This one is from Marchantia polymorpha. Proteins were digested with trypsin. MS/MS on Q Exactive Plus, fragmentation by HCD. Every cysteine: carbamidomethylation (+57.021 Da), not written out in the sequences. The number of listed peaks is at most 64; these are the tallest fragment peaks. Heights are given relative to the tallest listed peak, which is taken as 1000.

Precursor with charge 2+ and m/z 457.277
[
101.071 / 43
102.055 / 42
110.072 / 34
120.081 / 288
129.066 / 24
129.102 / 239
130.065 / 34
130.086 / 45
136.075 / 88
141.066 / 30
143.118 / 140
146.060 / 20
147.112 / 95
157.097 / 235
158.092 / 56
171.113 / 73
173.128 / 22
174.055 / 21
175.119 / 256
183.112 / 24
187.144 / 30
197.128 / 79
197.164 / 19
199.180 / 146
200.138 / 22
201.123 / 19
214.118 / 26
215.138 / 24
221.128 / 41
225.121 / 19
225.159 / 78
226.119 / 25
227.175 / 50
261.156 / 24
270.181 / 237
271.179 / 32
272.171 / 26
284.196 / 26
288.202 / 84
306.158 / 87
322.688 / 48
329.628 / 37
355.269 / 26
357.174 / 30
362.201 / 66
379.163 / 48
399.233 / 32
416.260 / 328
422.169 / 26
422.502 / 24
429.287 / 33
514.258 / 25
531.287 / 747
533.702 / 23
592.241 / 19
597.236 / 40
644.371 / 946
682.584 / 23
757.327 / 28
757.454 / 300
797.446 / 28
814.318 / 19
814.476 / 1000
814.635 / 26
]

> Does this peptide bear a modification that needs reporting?
The answer is no.

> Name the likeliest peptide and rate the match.
#1 VGLLDQLR - 99%

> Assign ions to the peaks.
y7: 814.476
y5: 644.371
y4: 531.287
y3: 416.260
y6: 757.454
y1: 175.119
a2: 129.102
b3: 270.181
b2: 157.097
int. LL-CO: 199.180
int. GL-CO: 143.118
y2: 288.202
int. GL: 171.113
y1-NH3: 158.092
int. LL: 227.175
y5++: 322.688
imm(Q): 101.071
y2-NH3: 271.179
y3-NH3: 399.233
int. LDQ: 357.174
y7-NH3: 797.446
int. GLL: 284.196
y4-NH3: 514.258

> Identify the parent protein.
DEAD-box RNA helicase (AXG93_3310s1060, A0A176W0W1), residues 517 to 524.